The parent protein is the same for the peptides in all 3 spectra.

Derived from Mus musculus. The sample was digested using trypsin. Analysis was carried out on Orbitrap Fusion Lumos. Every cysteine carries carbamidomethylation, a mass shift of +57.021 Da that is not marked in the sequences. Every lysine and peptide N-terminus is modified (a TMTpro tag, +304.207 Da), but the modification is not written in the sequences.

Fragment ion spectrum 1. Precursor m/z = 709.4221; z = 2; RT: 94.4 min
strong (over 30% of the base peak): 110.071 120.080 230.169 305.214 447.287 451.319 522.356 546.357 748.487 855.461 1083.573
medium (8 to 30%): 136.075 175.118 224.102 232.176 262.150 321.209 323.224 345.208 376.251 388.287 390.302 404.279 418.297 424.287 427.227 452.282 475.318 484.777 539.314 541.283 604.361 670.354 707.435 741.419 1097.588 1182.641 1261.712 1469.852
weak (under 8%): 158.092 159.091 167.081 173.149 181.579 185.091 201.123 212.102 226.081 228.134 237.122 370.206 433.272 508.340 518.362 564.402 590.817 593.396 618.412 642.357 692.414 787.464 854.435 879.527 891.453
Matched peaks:
451.32  y1 +K
564.40  y2 +L
748.49  y4 +PS
879.53  y5 +M
452.28  b1 +F
539.31  b2 +S
670.35  b3 +M
854.44  b5 +PS
424.29  a1
642.36  a3
120.08  immonium F
305.21  tag ion
Candidate peptides: {"FSMPSLK": "95%"}

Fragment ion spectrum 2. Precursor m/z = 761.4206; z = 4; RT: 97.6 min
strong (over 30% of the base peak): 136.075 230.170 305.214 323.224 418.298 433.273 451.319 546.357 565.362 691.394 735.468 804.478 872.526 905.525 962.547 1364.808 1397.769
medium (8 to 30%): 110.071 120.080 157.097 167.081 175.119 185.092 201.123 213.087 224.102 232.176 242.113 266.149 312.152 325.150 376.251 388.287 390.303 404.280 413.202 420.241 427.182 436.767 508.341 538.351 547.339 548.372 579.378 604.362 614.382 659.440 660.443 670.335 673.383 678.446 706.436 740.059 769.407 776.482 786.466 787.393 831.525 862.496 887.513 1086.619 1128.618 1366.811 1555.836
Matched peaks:
451.32  y1 +K
508.34  y2 +G
565.36  y3 +G
678.45  y4 +L
735.47  y5 +G
872.53  y6 +H
436.77  y6++
1086.62  y8 +DV
1397.77  y11 +PDV
1555.84  y13 +GT
418.30  b1 +I
547.34  b2 +E
604.36  b3 +G
691.39  b4 +S
804.48  b5 +I
905.53  b6 +T
962.55  b7 +G
673.38  b4-H2O
786.47  b5-H2O
887.51  b6-H2O
1128.62  b9-H2O
390.30  a1
776.48  a5
157.10  int. PS-CO
167.08  int. PS-H2O
185.09  int. PS
201.12  int. SI
213.09  int. PD
224.10  int. GPS-H2O
242.11  int. GPS
312.15  int. PDV
413.20  int. PSVE
427.18  int. PDVD
110.07  immonium H
305.21  tag ion
Candidate peptides: {"IEGSITGPSVEIGTPDVDVHGLGGK": "99%"}

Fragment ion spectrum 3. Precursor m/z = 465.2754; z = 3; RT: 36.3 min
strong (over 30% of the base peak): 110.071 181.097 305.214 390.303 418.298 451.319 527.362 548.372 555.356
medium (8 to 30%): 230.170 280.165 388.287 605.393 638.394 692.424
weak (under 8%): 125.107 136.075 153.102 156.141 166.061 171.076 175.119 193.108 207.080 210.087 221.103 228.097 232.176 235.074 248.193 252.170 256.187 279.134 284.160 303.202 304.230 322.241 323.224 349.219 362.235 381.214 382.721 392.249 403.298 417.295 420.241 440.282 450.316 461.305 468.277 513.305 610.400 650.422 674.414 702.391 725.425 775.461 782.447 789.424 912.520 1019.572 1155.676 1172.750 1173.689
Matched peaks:
451.32  y1 +K
548.37  y2 +P
605.39  y3 +G
303.20  y3++
692.42  y4 +S
418.30  b1 +I
555.36  b2 +H
702.39  b3 +M(+15.99)
789.42  b4 +S
674.41  y4-H2O
775.46  y5-CH4SO
912.52  y6-CH4SO
638.39  b3-CH4SO
725.43  b4-CH4SO
782.45  b5-CH4SO
390.30  a1
527.36  a2
207.08  int. M(+15.99)S-CO
235.07  int. M(+15.99)S
110.07  immonium H
305.21  tag ion
Candidate peptides: {"IHM(+15.99)SGPK": "99%"}

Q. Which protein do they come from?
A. AHNAK nucleoprotein (Ahnak, E9Q616).